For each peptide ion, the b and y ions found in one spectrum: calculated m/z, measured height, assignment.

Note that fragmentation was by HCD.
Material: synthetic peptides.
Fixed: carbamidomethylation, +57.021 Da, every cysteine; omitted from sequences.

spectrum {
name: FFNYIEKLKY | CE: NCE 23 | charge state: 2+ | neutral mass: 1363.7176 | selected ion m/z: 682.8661
182.08 = 14 y1
295.14 = 42 b2
310.18 = 35 y2
409.19 = 35 b3
423.26 = 8 y3
535.80 = 42 y8(2+)
551.36 = 18 y4
572.25 = 21 b4
592.33 = 100 b9(2+)
609.33 = 27 y9(2+)
680.40 = 31 y5
685.33 = 14 b5
793.48 = 37 y6
814.38 = 8 b6
942.47 = 6 b7
956.55 = 30 y7
1055.56 = 68 b8
1070.59 = 61 y8
1183.65 = 7 b9
1217.66 = 3 y9
}

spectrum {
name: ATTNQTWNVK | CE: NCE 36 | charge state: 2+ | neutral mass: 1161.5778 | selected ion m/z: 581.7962
147.11 = 97 y1
173.09 = 74 b2
246.18 = 42 y2
360.22 = 84 y3
546.30 = 65 y4
647.35 = 100 y5
775.41 = 51 y6
889.45 = 83 y7
990.50 = 45 y8
}

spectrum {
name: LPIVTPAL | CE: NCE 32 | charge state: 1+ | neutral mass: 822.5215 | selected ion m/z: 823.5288
203.14 = 5 y2
211.14 = 91 b2
300.19 = 100 y3
324.23 = 67 b3
401.24 = 56 y4
423.30 = 63 b4
500.31 = 3 y5
524.34 = 72 b5
621.40 = 4 b6
692.43 = 9 b7
710.44 = 5 y7
}

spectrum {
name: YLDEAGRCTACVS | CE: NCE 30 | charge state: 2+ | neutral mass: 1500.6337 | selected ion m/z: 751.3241
106.05 = 4 y1
205.12 = 33 y2
277.15 = 68 b2
365.15 = 21 y3
392.18 = 48 b3
521.22 = 13 b4
533.73 = 9 b9(2+)
569.25 = 22 b10(2+)
592.26 = 8 b5
649.27 = 22 b11(2+)
805.38 = 17 b7
853.37 = 6 y7
910.39 = 54 y8
981.42 = 47 y9
1066.46 = 19 b9
1110.47 = 30 y10
1137.50 = 99 b10
1225.49 = 100 y11
1297.53 = 72 b11
1338.58 = 7 y12
}

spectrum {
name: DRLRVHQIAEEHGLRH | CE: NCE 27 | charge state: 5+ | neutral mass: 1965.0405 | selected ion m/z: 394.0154
156.08 = 24 y1
241.65 = 12 y4(2+)
259.82 = 7 b6(3+)
271.16 = 5 b4(2+)
302.51 = 17 b7(3+)
310.17 = 19 y5(2+)
312.18 = 4 y2
320.70 = 3 b5(2+)
340.20 = 3 b8(3+)
363.88 = 2 b9(3+)
374.70 = 14 y6(2+)
385.22 = 2 b3
389.23 = 100 b6(2+)
397.21 = 2 y10(3+)
406.89 = 2 b10(3+)
425.26 = 6 y3
439.22 = 9 y7(2+)
449.91 = 1 b11(3+)
453.26 = 60 b7(2+)
474.74 = 65 y8(2+)
482.28 = 40 y4
495.60 = 2 b12(3+)
509.80 = 8 b8(2+)
514.60 = 2 b13(3+)
531.28 = 11 y9(2+)
545.32 = 7 b9(2+)
595.31 = 1 y10(2+)
609.84 = 15 b10(2+)
619.34 = 7 y5
640.39 = 2 b5
674.36 = 5 b11(2+)
748.38 = 4 y6
948.46 = 1 y8
}

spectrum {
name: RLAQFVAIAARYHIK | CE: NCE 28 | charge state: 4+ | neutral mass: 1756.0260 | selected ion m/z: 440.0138
147.11 = 9 y1
235.15 = 5 b4(2+)
260.20 = 7 y2
270.19 = 5 b2
308.68 = 2 b5(2+)
341.23 = 15 b3
394.23 = 2 y6(2+)
429.75 = 12 y7(2+)
430.26 = 5 y11(3+)
469.29 = 47 b4
486.29 = 18 y8(2+)
521.81 = 100 y9(2+)
571.35 = 31 y10(2+)
616.36 = 38 b5
644.88 = 11 y11(2+)
715.42 = 3 b6
716.42 = 2 y5
787.46 = 2 y6
858.49 = 6 y7
1042.62 = 1 y9
}